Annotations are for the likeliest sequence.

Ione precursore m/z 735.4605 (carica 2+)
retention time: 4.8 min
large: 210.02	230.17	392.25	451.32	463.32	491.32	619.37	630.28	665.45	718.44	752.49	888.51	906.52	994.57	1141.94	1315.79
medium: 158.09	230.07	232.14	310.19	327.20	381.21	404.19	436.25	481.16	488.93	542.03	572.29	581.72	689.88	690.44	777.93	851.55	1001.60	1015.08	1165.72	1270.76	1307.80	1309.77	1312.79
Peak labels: 327.20 (VQV internal) | 392.25 (b1) | 451.32 (y1) | 463.32 (a2) | 491.32 (b2) | 619.37 (b3) | 665.45 (y3) | 690.44 (a4) | 718.44 (b4) | 752.49 (y4) | 851.55 (y5) | 888.51 (b6-H2O) | 906.52 (b6) | 1001.60 (b7-H2O)
First choice: [TMTpro]-SVQVSTLK[TMTpro]
P(correct): 99%
Other contenders: -
PTMs: a TMTpro tag on the N-terminus and a TMTpro tag on K8; Chemical formula: C53[13C]14H118N12[15N]4O19; Explained intensity: 46%; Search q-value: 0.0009; From protein: Actin-related protein 2/3 complex subunit 1A (ARPC1A, Q92747); Position in protein: 236-243; Observed mass: 1468.906 Da; Order not fixed by the main ion series: none

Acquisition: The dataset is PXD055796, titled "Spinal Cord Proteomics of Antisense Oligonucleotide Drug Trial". The sample is from Homo sapiens. Experimental condition: run type: fraction series; material: spinal cord tissue; extract: high-pH reversed-phase peptide fraction; fraction: 23. Digestion of the proteins employed trypsin. These are HCD spectra acquired on Orbitrap Astral.